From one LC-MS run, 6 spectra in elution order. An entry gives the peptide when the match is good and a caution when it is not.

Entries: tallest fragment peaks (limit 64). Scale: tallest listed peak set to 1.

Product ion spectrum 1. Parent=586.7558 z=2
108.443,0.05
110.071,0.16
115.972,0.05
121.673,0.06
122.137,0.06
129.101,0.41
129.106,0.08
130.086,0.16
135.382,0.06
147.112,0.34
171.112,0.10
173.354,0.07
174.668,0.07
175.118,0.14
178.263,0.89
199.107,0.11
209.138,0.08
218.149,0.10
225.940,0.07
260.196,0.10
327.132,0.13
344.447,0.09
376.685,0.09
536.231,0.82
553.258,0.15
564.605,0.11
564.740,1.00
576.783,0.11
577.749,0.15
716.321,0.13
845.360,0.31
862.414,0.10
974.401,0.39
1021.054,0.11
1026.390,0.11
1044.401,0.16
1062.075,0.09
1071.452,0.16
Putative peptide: TPEEYPESAK + a sodium ion in place of a proton (+21.982 Da) (site open) - 0.90
Precursor neutral mass: 1171.497 Da
Explained peaks: y9++ at 536.231, y1-H2O at 129.101, y8 at 974.401, y1 at 147.112, y7 at 845.360, y1-NH3 at 130.086, y9 at 1071.452, y5 at 553.258, p-H2O++ at 577.749, y6 at 716.321, b9 at 1026.390, b2 at 199.107, a2 at 171.112, y2 at 218.149

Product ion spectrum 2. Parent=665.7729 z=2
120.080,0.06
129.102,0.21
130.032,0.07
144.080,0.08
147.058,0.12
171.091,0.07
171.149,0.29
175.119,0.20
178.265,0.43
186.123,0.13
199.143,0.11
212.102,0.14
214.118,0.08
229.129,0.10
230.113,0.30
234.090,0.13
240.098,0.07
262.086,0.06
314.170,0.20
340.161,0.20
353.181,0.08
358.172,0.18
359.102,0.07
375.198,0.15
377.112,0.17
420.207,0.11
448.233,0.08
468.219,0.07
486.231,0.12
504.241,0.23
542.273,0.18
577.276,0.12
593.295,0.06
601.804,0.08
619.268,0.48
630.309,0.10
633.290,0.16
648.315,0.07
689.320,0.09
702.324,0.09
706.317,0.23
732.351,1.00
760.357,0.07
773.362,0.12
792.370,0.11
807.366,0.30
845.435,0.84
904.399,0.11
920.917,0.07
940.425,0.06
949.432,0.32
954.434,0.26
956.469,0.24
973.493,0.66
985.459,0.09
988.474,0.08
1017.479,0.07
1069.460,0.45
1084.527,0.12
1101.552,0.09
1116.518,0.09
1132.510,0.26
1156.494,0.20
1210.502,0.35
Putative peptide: C(pam)SDFTEEIC(cam)R - 0.90
Precursor neutral mass: 1329.531 Da
Explained peaks: y8 at 1069.460, y6 at 807.366, y7 at 954.434, y5 at 706.317, y9 at 1156.494, y1 at 175.119, b3 at 377.112, a2 at 234.090, y4 at 577.276, a1 at 147.058, y3 at 448.233, b3-H2O at 359.102, b2 at 262.086, F immonium at 120.080

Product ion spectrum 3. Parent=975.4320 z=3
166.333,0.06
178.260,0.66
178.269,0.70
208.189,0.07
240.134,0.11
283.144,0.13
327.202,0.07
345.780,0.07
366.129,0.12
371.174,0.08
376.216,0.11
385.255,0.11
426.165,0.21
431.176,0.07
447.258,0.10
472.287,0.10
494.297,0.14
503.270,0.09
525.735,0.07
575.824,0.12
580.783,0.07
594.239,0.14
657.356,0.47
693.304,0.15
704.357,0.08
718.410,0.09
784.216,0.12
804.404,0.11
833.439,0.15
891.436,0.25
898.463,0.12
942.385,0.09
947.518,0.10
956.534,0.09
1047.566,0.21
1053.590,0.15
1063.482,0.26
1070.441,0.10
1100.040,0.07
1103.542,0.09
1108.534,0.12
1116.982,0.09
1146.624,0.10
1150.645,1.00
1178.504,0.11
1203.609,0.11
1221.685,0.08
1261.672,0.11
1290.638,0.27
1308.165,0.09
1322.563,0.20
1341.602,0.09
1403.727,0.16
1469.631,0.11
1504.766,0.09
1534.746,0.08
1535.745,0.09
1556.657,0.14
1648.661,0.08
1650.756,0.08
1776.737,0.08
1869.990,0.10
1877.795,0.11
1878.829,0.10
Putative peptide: YSDVEVPASVTGYSFGSDGDSGTC(pam)SPLR - 0.70
Precursor neutral mass: 2923.274 Da
Explained peaks: y10 at 1063.482, y8 at 891.436, y13 at 1322.563, b6 at 693.304, b5 at 594.239, y15 at 1556.657, b3 at 366.129, y7 at 804.404, y11 at 1178.504, y14 at 1469.631, y18 at 1877.795, y3 at 385.255, y4 at 472.287, y17 at 1776.737, SDVE internal at 431.176

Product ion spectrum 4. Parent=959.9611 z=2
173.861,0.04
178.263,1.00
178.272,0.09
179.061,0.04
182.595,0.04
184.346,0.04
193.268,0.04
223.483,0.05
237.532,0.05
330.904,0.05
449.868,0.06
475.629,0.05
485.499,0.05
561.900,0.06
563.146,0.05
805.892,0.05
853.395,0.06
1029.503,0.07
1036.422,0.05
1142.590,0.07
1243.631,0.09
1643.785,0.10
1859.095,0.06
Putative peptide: FQDGDLTLYQSN(deam)TFLR - 0.70 or FQDGDLTLYQ(deam)SNTFLR - 0.15
Positional isomers that this scan does not fully resolve.
Precursor neutral mass: 1917.908 Da
Explained peaks, assuming the first: y14 at 1643.785, y10 at 1243.631, y8 at 1029.503, y9 at 1142.590

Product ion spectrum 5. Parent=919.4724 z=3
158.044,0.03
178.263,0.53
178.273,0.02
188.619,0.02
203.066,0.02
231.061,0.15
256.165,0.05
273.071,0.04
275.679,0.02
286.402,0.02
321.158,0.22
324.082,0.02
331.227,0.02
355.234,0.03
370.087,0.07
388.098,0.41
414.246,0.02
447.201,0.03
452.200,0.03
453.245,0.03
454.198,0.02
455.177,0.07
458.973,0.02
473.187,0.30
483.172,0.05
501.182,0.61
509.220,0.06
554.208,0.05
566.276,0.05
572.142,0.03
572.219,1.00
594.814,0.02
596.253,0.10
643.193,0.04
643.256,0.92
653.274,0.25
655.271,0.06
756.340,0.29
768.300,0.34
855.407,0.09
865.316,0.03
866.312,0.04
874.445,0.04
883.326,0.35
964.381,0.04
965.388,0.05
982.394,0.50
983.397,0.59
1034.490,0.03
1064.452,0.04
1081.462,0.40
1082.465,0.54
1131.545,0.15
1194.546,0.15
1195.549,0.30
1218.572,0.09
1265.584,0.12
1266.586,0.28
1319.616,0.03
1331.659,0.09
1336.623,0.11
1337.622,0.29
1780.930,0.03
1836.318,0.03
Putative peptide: AAPYWITAPQNLVLSPGED(me)GTLIC(cam)R - 0.20 or AAPYWITAPQNLVLSPGE(me)DGTLIC(cam)R - 0.15
Positional isomers that this scan does not fully resolve.
Precursor neutral mass: 2755.395 Da
Explained peaks, assuming the first: y10 at 1131.545, y11 at 1218.572, y12 at 1331.659, y10++ at 566.276, b8 at 874.445, y9 at 1034.490

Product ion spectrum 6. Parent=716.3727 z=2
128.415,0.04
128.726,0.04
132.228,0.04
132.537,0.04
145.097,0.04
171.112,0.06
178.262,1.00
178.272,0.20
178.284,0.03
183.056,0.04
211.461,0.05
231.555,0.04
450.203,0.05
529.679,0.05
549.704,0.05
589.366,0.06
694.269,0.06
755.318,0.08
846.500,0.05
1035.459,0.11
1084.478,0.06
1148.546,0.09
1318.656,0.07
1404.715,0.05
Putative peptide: LGILDLLDEE(me)C(cam)K - 0.75 or LGILDLLD(me)EEC(cam)K - 0.05 or LGILDLLDE(me)EC(cam)K - 0.05
Positional isomers that this scan does not fully resolve.
Precursor neutral mass: 1430.731 Da
Explained peaks, assuming the first: y8 at 1035.459, y9 at 1148.546, y11 at 1318.656, b2 at 171.112, y5 at 694.269, y3 at 450.203

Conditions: Sample conditions: organism: Papio (baboon). The proteins underwent trypsin digestion. Tandem mass spectra were obtained on Orbitrap Fusion Lumos by means of HCD fragmentation.